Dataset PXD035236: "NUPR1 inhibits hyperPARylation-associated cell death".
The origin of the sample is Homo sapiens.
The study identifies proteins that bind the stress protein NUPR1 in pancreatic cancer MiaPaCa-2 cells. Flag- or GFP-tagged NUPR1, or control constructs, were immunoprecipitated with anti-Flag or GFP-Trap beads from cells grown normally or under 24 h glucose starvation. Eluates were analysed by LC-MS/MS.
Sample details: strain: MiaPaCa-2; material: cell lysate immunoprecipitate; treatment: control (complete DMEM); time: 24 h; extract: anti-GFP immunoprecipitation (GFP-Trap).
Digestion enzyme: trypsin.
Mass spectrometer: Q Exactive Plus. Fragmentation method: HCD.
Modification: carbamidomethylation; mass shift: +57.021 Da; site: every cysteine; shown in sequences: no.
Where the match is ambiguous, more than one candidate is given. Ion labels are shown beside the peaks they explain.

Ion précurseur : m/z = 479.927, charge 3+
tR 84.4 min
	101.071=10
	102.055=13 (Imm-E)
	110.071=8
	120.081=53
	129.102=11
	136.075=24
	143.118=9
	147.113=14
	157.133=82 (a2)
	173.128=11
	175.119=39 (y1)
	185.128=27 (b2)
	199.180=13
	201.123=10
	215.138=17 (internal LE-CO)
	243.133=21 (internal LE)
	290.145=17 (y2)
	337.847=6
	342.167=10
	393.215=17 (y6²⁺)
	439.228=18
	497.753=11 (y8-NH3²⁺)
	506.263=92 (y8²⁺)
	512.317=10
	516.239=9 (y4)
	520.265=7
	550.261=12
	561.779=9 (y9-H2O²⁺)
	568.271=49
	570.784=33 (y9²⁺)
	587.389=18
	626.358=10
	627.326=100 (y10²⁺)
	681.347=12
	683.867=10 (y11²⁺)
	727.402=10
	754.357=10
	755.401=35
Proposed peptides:
* ALLEPELRPEDR	0.99
Modifications: none
Chemical formula: C62H104N18O21
Bonds covered: 8 of 11